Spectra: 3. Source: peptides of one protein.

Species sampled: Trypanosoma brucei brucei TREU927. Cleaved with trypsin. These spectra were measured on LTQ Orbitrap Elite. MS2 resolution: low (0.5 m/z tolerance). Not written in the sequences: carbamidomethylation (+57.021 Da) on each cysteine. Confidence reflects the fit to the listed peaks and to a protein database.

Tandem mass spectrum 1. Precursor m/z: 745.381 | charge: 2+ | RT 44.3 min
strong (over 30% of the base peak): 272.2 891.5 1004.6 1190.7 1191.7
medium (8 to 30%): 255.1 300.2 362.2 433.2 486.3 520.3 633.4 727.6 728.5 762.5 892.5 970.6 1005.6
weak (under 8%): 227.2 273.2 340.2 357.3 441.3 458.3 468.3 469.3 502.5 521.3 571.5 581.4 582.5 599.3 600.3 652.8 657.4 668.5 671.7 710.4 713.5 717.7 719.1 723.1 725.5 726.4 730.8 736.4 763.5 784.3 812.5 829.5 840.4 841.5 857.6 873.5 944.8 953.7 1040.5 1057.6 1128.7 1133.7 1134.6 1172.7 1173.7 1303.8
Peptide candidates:
1) WIGEIEELSASQK (confidence 99%)
Ions assigned: y11 (1190.7) | y8 (891.5) | y11 isotope (1191.7) | a2 (272.2) | y9 (1004.6) | y5 (520.3) | b2 (300.2) | y8 isotope (892.5) | y3 (362.2) | y7 (762.5) | y6 (633.4) | y4 (433.2) | b4 (486.3) | b6 (728.5) | y9 isotope (1005.6) | b8 (970.6) | b5 (599.3) | precursor-H2O++ (736.4) | b7 (857.6) | b6-H2O (710.4) | a5 (571.5) | b4-H2O (468.3) | y8-H2O (873.5) | b10 (1128.7) | y10 (1133.7) | a4 (458.3) | y11-H2O (1172.7) | b3 (357.3) | b9 (1057.6) | b5 isotope (600.3) | y12 (1303.8) | a7 (829.5) | y7 isotope (763.5) | b5-H2O (581.4) | y5 isotope (521.3) | y10 isotope (1134.6)

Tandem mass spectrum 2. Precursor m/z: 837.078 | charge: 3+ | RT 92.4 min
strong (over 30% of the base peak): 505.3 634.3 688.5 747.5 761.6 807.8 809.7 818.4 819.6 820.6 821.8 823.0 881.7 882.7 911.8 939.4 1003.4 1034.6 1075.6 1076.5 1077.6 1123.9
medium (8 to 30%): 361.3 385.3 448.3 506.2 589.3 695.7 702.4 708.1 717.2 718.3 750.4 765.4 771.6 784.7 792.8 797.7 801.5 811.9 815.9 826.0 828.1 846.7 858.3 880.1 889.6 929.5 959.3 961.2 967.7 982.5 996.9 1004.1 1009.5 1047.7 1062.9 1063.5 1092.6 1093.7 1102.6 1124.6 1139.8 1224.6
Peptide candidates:
1) DVAMTAVFNQFPDALAALEGSEGR (confidence 90%)
Ions assigned: y5 (505.3) | y8 (818.4) | y17++ (911.8) | y6 (634.3) | y7 (747.5) | b10 (1077.6) | b7 (688.5) | b19++ (1003.4) | y14++ (717.2) | y18++ (961.2) | b16++ (846.7) | b11 (1224.6) | y4 (448.3) | b22++ (1139.8) | y3 (361.3) | y5 isotope (506.2) | y19++ (996.9) | b18-H2O++ (929.5) | b6 (589.3)

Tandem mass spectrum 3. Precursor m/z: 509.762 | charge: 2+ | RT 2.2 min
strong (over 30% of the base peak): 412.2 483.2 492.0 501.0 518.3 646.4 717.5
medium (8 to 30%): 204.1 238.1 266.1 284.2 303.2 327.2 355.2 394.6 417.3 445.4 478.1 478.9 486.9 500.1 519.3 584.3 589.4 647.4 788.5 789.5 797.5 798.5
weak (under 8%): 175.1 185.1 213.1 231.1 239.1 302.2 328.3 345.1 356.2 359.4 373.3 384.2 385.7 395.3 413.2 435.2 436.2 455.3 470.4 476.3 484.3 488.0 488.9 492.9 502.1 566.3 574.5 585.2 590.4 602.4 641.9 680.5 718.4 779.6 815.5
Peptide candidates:
1) ETAAGATNVGK (confidence 99%)
Ions assigned: y7 (646.4) | y5 (518.3) | precursor-H2O++ (501.0) | b6-H2O (483.2) | b5-H2O (412.2) | y8 (717.5) | b9-H2O (797.5) | y6 (589.4) | b4-H2O (355.2) | y2 (204.1) | y7 isotope (647.4) | b3-H2O (284.2) | y4 (417.3) | y9 (788.5) | y5 isotope (519.3) | y3 (303.2) | y10++ (445.4) | b7-H2O (584.3) | b9-H2O isotope (798.5) | y9 isotope (789.5) | b6-H2O isotope (484.3) | y8 isotope (718.4) | b4 (373.3) | b5-H2O isotope (413.2) | b2-H2O (213.1) | a4 (345.1) | b9 (815.5) | b7-H2O isotope (585.2) | y6 isotope (590.4) | b2 (231.1) | b3 (302.2) | b7 (602.4) | b4-H2O isotope (356.2)

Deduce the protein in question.
Uncharacterized protein (Tb07.27E10.570, Q57ZG1).